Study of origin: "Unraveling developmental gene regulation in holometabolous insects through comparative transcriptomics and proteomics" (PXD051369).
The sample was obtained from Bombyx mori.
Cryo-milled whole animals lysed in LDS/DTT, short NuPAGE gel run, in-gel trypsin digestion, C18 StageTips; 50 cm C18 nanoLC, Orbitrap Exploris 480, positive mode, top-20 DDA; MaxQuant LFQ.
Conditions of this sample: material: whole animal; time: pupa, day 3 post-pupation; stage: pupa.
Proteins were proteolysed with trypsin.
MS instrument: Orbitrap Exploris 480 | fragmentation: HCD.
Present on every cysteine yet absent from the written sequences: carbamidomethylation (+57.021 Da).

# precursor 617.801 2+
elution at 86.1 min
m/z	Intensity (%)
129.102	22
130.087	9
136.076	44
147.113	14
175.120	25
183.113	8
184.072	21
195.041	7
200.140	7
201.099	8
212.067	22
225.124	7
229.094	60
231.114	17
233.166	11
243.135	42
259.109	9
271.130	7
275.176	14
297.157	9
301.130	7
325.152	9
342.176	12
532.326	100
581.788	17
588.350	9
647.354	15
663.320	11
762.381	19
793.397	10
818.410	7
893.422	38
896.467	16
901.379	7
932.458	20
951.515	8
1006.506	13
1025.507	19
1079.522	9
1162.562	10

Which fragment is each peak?
175.120 y1; 201.099 a2; 212.067 b2-NH3; 229.094 b2; 325.152 b3-NH3; 342.176 b3; 532.326 y4; 647.354 y5; 762.381 y6; 893.422 y7; 1006.506 y8

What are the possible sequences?
NNIMDDPFIR
Chance of being right: 0.99

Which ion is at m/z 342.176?
The peak at m/z 342.176 is assigned to b3, which represents the first 3 residues (NNI), charge 1+.